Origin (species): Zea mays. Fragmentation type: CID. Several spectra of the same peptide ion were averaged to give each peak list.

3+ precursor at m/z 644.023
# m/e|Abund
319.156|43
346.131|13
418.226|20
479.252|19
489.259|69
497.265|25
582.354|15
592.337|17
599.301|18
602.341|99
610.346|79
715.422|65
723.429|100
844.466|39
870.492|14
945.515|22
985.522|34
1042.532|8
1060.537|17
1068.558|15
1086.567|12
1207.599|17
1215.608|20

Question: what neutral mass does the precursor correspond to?
Computed: 1929.047 Da. Method: (m/z − 1.00728) × 3.

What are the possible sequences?
* IPGGATLIFDTELIAVN(deam)GK, probability 99%

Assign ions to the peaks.
y3: 319.156
y4: 418.226
y5: 489.259
y6: 602.341
y7: 715.422
y8: 844.466
y9: 945.515
y10: 1060.537
y11: 1207.599
b6: 497.265
b7: 610.346
b8: 723.429
b9: 870.492
b10: 985.522
b11: 1086.567
b12: 1215.608
y10-H2O: 1042.532
b6-H2O: 479.252
b7-H2O: 592.337
b11-H2O: 1068.558
a7: 582.354

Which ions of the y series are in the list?
y3, y4, y5, y6, y7, y8, y9, y10 and y11.

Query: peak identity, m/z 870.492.
m/z 870.492 is due to b9, that is, the first 9 residues (IPGGATLIF), charge 1+.

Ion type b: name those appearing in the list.
b6, b7, b8, b9, b10, b11 and b12.